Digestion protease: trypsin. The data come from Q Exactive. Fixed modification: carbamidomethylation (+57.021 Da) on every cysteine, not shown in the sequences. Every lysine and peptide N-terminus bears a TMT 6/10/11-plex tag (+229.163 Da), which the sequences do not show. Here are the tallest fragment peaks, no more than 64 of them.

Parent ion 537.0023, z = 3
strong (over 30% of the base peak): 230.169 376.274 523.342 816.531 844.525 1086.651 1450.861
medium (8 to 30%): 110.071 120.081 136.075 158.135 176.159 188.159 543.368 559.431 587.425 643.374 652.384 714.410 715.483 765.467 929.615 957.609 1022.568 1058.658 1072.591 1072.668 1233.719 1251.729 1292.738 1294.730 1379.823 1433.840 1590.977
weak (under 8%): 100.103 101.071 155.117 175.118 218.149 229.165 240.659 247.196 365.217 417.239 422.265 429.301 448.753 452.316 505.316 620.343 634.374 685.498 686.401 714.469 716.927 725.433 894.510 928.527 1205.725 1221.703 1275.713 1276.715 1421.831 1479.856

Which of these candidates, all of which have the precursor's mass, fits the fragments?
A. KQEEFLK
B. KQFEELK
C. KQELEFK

Answer: C
Matched b and y ions per candidate: 8 for A, 6 for B and 12 for C.

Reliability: confident
Assignments: 101.07 (Imm-Q), 120.08 (Imm-F), 230.17 (tag ion), 376.27 (y1), 523.34 (y2), 559.43 (a1), 587.43 (b1), 634.37 (y3-H2O), 652.38 (y3), 715.48 (b2), 765.47 (y4), 816.53 (a3), 844.53 (b3), 894.51 (y5), 929.62 (a4), 957.61 (b4), 1022.57 (y6), 1058.66 (a5), 1086.65 (b5), 1205.73 (a6), 1233.72 (b6)